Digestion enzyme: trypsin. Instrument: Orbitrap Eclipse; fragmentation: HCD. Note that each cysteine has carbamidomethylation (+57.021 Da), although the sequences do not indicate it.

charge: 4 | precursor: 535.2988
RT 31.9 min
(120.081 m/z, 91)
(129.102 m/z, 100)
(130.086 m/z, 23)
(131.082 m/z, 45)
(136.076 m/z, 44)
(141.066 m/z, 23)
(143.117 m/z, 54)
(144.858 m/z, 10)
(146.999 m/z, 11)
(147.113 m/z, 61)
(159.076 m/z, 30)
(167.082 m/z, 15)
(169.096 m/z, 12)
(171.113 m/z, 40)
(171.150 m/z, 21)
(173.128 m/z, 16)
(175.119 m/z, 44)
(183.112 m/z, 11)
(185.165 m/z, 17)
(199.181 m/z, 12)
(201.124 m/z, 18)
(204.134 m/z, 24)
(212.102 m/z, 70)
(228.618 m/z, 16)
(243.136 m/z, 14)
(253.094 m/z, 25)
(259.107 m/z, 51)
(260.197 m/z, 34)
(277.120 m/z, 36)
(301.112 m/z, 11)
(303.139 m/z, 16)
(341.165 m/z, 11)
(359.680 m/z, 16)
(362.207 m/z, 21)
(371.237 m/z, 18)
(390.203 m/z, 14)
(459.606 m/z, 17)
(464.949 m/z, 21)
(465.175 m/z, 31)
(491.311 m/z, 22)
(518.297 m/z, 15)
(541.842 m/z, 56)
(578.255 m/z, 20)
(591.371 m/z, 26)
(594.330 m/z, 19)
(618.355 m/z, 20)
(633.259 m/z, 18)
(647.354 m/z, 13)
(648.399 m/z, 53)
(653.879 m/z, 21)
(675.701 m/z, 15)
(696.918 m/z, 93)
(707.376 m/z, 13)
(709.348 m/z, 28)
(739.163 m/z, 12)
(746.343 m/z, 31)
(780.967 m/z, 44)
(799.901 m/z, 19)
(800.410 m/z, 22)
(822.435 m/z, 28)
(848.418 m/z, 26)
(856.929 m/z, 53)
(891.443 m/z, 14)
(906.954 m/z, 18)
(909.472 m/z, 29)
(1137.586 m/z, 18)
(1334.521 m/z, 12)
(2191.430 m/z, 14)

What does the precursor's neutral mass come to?
Subtract 1.00728 from the m/z and multiply the result by 4: 2137.166 Da.

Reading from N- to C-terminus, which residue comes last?
Arginine, symbol R.

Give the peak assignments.
y(1) +R 175.119, y(3) +PV 371.237, y(8)(2+) 491.311, y(9)(2+) +T 541.842, y(10)(2+) +V 591.371, y(11)(2+) +N 648.399, y(12)(2+) +P 696.918, y(12)(3+) 464.949, y(14)(2+) +PA 780.967, y(18)(3+) 675.701, b(5) 578.255, b(7) +PA 746.343, int(PDHD) 465.175, int(PDHDPA) 633.259

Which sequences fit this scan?
  IPDHDPAPNVTVLLREPVR (0.99)

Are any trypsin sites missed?
Number missed: 1, directly after R15.

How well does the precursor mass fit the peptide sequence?
Theoretical m/z 535.2984; mass error +0.8 ppm.

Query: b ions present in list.
b5 and b7.